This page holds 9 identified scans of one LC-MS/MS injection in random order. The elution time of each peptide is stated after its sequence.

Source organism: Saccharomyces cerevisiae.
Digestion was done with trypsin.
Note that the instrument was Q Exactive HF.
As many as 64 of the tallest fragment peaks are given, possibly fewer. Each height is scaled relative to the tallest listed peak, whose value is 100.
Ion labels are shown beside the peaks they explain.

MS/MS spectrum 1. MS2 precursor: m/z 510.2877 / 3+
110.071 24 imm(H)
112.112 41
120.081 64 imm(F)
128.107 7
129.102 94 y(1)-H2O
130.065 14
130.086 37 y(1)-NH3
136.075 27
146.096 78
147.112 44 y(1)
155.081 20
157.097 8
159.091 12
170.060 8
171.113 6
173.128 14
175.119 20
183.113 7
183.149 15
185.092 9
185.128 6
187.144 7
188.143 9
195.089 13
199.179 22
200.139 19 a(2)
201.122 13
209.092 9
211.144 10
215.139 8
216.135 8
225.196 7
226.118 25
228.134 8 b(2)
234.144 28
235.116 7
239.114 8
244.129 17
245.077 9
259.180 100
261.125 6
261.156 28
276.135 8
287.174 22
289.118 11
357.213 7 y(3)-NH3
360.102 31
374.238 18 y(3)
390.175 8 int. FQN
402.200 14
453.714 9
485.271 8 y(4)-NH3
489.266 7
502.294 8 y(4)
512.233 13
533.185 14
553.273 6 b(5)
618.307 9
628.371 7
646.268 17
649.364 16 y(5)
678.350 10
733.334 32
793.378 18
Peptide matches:
- NLTHSLTLFQNLK (98%)
RT (min): 34.9

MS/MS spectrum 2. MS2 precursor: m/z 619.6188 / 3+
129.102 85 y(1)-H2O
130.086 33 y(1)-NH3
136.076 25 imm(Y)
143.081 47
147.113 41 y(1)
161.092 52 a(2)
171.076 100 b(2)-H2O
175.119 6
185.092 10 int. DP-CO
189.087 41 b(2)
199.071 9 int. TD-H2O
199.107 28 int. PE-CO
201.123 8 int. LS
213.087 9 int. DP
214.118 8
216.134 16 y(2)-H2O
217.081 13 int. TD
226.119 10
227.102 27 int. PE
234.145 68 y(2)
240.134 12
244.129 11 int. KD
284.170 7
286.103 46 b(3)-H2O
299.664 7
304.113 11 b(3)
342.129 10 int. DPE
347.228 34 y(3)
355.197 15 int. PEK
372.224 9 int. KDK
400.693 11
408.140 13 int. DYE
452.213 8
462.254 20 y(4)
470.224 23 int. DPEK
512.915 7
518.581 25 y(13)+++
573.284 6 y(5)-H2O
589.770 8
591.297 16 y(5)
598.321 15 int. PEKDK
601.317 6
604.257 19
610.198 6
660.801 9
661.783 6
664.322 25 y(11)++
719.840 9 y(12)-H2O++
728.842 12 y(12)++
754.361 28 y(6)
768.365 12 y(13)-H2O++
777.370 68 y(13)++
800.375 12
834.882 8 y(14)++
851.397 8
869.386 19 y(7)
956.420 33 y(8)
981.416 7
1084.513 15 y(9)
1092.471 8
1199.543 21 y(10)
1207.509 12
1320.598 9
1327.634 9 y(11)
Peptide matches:
- STDPEKDKSDYEDLSK (99%)
RT (min): 22.3

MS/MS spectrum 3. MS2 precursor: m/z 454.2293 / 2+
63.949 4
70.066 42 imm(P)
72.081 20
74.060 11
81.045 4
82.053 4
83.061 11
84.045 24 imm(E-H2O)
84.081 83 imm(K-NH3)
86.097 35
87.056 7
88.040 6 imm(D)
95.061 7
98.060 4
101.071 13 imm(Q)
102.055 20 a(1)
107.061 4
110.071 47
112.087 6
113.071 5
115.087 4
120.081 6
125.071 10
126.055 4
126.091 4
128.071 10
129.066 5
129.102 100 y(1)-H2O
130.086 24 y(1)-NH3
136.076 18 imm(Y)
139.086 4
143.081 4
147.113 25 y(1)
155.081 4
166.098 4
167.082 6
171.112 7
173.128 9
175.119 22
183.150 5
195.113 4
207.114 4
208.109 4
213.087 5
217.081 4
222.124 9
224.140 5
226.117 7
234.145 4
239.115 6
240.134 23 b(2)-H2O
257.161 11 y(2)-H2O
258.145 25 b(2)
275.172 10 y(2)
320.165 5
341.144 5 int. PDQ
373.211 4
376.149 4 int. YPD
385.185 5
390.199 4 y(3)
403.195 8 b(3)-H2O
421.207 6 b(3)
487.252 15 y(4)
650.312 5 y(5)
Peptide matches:
- EKYPDQK (99%)
RT (min): 17.7

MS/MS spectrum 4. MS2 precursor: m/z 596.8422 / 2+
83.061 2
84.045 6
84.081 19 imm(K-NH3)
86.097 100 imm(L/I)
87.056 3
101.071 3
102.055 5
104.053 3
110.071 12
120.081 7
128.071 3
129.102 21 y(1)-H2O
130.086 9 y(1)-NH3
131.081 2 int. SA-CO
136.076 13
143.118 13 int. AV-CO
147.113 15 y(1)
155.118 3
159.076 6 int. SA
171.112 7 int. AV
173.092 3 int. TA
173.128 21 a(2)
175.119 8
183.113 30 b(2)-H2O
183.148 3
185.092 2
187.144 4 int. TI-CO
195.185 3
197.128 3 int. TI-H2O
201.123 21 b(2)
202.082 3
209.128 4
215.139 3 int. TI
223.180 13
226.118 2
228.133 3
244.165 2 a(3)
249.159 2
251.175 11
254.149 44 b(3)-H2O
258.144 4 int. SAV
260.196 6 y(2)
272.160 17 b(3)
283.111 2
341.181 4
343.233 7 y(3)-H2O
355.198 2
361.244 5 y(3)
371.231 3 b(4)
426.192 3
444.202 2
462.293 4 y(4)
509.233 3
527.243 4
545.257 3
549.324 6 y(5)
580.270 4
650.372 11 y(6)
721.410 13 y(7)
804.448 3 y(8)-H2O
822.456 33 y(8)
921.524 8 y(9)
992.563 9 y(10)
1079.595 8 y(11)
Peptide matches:
- ISAVTATSTTIK (99%)
RT (min): 26.0

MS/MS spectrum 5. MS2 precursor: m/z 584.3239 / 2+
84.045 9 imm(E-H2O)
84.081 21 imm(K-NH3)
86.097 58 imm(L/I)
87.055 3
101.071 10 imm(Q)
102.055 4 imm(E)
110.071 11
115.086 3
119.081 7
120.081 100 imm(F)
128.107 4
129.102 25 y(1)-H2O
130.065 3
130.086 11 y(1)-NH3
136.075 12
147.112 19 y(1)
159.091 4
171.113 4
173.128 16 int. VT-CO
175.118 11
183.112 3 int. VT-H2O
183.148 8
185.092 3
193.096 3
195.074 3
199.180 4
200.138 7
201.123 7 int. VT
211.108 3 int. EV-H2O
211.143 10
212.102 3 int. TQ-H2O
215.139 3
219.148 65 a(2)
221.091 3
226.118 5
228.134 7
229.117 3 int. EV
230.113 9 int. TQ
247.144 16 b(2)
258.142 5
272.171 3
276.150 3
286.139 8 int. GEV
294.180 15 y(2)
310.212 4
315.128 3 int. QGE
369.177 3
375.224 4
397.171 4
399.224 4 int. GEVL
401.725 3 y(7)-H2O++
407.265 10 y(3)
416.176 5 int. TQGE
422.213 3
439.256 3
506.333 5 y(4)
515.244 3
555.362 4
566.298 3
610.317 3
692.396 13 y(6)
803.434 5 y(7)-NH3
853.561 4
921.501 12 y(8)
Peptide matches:
- FVTQGEVLFK (99%)
RT (min): 32.9

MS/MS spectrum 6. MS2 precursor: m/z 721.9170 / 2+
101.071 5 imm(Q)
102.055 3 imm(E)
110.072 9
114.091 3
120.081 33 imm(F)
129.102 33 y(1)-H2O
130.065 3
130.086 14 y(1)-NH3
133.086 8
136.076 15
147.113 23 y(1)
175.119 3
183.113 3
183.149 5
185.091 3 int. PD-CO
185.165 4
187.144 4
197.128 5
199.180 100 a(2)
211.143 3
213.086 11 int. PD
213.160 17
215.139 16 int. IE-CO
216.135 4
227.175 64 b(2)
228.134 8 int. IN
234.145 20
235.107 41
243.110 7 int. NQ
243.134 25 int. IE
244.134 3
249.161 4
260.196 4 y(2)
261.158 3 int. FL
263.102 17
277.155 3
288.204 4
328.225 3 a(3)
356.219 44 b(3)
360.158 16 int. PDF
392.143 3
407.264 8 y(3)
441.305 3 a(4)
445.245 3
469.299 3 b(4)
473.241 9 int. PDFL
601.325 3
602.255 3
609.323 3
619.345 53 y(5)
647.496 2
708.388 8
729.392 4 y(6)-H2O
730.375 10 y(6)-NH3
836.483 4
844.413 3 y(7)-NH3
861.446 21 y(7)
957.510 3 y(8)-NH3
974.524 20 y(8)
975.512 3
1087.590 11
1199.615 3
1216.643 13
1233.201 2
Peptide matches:
- IIEIINQPDFLK (99%)
Further peaks fit a co-eluting peptide: DFETLKVDFLSK (2+, m/z 721.38): y(2) 234.145, b(2) 263.102, b(3) 392.143, y(5) 609.323, y(6) 708.388, y(7) 836.483
RT (min): 38.0

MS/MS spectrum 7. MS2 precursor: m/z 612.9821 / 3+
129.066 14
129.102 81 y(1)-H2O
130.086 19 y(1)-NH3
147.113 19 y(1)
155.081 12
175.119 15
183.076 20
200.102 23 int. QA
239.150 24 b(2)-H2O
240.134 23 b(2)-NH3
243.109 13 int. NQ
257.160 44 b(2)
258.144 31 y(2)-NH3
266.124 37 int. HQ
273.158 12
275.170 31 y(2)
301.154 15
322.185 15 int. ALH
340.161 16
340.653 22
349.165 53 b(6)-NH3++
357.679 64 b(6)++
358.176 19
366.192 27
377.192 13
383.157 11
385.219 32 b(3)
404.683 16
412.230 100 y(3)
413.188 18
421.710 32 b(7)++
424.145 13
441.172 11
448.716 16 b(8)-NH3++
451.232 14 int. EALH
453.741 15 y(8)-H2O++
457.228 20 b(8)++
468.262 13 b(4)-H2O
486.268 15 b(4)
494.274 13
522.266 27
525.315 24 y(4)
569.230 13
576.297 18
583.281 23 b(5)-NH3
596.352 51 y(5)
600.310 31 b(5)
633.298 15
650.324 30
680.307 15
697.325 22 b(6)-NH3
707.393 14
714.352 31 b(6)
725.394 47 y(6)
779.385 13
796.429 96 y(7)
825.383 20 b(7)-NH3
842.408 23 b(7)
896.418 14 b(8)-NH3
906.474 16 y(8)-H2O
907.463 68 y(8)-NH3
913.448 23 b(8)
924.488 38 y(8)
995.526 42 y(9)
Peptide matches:
- KQQTNNQAQAEALHQK (99%)
RT (min): 18.9

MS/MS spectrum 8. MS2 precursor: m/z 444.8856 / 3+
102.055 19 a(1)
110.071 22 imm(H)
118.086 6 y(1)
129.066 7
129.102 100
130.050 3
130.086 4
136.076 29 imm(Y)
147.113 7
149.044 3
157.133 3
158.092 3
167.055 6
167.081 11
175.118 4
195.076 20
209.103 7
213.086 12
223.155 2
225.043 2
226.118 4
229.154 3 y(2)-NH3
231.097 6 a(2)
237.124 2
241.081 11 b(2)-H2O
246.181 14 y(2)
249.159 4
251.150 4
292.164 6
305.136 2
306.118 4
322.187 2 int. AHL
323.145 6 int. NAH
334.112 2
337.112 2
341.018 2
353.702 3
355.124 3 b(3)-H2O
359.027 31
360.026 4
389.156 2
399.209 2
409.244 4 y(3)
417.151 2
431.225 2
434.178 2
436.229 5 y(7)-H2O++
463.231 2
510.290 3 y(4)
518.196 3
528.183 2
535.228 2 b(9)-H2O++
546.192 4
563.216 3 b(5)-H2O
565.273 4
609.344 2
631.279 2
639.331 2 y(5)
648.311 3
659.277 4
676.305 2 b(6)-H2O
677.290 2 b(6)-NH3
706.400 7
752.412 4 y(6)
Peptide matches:
- EENAHLETYKV (99%)
RT (min): 25.3

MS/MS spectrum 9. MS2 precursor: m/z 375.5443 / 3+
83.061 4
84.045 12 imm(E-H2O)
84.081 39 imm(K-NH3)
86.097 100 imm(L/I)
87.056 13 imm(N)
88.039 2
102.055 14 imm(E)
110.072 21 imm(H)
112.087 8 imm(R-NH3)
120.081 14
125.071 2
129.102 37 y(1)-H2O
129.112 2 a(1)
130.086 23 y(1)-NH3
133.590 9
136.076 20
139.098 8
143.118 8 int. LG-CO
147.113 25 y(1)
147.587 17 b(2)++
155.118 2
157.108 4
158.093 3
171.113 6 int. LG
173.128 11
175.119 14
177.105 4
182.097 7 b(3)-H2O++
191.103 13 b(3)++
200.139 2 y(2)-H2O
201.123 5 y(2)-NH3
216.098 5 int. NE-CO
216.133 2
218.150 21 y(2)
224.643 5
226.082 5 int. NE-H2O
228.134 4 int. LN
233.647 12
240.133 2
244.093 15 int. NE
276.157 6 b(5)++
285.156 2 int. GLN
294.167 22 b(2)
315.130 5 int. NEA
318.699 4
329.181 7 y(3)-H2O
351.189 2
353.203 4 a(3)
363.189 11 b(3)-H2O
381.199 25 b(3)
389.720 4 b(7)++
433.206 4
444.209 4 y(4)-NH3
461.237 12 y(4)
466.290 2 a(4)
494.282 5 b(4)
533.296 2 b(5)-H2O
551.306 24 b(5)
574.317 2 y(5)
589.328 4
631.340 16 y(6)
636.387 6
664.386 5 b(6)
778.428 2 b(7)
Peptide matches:
- RHSLGLNEAK (99%)
RT (min): 20.3